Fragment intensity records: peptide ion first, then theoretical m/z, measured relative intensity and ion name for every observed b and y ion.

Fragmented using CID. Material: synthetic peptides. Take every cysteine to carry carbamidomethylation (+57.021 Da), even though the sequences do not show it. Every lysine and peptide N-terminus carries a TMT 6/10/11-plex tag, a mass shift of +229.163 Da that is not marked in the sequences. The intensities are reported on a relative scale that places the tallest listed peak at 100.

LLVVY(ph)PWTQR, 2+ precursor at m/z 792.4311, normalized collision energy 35
    303.18, 10 <y2>
    343.25, 87 <b1>
    344.18, 13 <y5++>
    404.23, 14 <y3>
    456.34, 89 <b2>
    515.23, 5 <y7++>
    555.41, 100 <b3>
    564.77, 8 <y8++>
    590.30, 11 <y4>
    621.31, 13 <y9++>
    654.48, 61 <b4>
    687.36, 56 <y5>
    897.50, 60 <b5>
    930.39, 37 <y6>
    994.56, 15 <b6>
    1029.46, 90 <y7>
    1128.52, 86 <y8>
    1180.64, 25 <b7>
    1241.61, 78 <y9>
    1281.68, 2 <b8>
    1409.74, 20 <b9>

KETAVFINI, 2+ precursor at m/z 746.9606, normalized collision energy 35
    246.14, 2 <y2>
    359.23, 3 <y3>
    444.78, 6 <b4++>
    494.32, 49 <b5++>
    506.30, 1 <y4>
    567.85, 46 <b6++>
    587.43, 2 <b1>
    624.39, 100 <b7++>
    681.41, 48 <b8++>
    716.47, 5 <b2>
    817.52, 2 <b3>
    888.56, 7 <b4>
    987.62, 19 <b5>
    1134.69, 14 <b6>
    1247.78, 11 <b7>

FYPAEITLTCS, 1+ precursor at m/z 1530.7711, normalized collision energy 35
    540.30, 42 <b2>
    637.35, 5 <b3>
    708.39, 25 <b4>
    837.43, 99 <b5>
    950.52, 89 <b6>
    991.48, 18 <y9>
    1051.57, 89 <b7>
    1154.54, 16 <y10>
    1164.65, 100 <b8>
    1265.70, 87 <b9>
    1425.73, 35 <b10>

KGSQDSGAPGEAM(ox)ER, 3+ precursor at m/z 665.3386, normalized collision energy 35
    403.18, 1 <y7++>
    487.79, 13 <b5++>
    522.23, 1 <y4>
    531.30, 1 <b6++>
    559.81, 2 <b7++>
    595.33, 10 <b8++>
    644.45, 100 <b2>
    736.89, 5 <b11++>
    772.41, 1 <b12++>
    805.35, 3 <y7>
    910.45, 2 <b14++>
    1020.44, 3 <y10>

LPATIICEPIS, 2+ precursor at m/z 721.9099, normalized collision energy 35
    219.13, 1 <y2>
    316.19, 40 <y3>
    343.25, 16 <b1>
    445.23, 8 <y4>
    511.34, 5 <b3>
    605.26, 26 <y5>
    612.39, 29 <b4>
    725.48, 7 <b5>
    831.43, 2 <y7>
    838.56, 52 <b6>
    932.48, 4 <y8>
    998.59, 18 <b7>
    1100.57, 10 <y10>
    1127.63, 100 <b8>

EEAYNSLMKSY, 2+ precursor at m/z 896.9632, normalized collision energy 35
    359.21, 15 <b1>
    488.26, 32 <b2>
    559.29, 21 <b3>
    626.37, 23 <y3>
    717.86, 1 <y10++>
    722.36, 23 <b4>
    757.41, 30 <y4>
    762.91, 100 <b9++>
    806.43, 59 <b10++>
    836.40, 20 <b5>
    870.50, 14 <y5>
    923.43, 14 <b6>
    957.53, 19 <y6>
    1036.51, 20 <b7>
    1071.57, 26 <y7>
    1167.56, 20 <b8>
    1234.63, 26 <y8>
    1305.67, 31 <y9>
    1434.71, 16 <y10>

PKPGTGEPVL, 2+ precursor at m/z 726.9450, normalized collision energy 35
    231.17, 1 <y2>
    328.22, 14 <y3>
    470.31, 11 <b5++>
    498.82, 8 <b6++>
    563.34, 100 <b7++>
    563.84, 80 <y9++>
    611.86, 51 <b8++>
    661.40, 94 <b9++>
    684.48, 41 <b2>
    769.41, 22 <y8>
    838.56, 3 <b4>
    939.60, 4 <b5>
    996.62, 5 <b6>
    1125.67, 55 <b7>
    1126.67, 34 <y9>